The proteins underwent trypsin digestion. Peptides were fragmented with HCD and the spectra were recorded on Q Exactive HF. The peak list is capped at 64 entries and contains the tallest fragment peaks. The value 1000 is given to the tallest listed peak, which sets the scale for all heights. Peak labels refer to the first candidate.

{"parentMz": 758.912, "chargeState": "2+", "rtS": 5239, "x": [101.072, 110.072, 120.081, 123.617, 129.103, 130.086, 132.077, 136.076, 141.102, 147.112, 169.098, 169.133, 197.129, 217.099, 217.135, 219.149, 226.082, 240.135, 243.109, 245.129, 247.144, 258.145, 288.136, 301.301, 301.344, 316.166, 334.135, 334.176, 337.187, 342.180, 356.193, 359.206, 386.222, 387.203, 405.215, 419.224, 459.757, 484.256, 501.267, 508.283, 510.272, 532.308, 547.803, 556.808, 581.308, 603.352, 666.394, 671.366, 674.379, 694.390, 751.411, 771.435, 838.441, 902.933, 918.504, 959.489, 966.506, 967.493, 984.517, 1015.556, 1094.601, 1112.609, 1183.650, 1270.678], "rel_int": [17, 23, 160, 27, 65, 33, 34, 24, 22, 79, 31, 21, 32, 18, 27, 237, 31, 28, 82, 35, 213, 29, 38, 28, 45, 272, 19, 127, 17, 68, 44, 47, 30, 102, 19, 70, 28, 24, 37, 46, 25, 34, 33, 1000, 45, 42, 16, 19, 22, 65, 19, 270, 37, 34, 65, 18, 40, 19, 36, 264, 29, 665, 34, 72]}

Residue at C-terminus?
The residue is lysine (K).

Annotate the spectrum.
y1 (147.112); y4 (419.224); y5 (532.308); y6 (603.352); y7 (674.379); y8 (771.435); y8++ (386.222); y9 (918.504); y9++ (459.757); y10 (1015.556); y10++ (508.283); y11 (1112.609); y11++ (556.808); y12 (1183.650); y13 (1270.678); b2 (247.144); b3 (334.176); b4 (405.215); y1-H2O (129.103); y1-NH3 (130.086); y2-NH3 (258.145); y11-H2O (1094.601); y11-H2O++ (547.803); b3-H2O (316.166); b4-H2O (387.203); b5-H2O (484.256); b6-H2O (581.308); a2 (219.149); AP-CO internal (141.102); AP internal (169.098); PF-CO internal (217.135); PAA internal (240.135); PF internal (245.129); PPF internal (342.180); PPFPA internal (510.272); Q immonium (101.072); F immonium (120.081)

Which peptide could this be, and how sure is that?
- VFSAPPFPAAIGSQK (prob. 0.99)

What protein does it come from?
PH and SEC7 domain-containing protein 3 (Psd3, Q2PFD7), residues 888 to 902.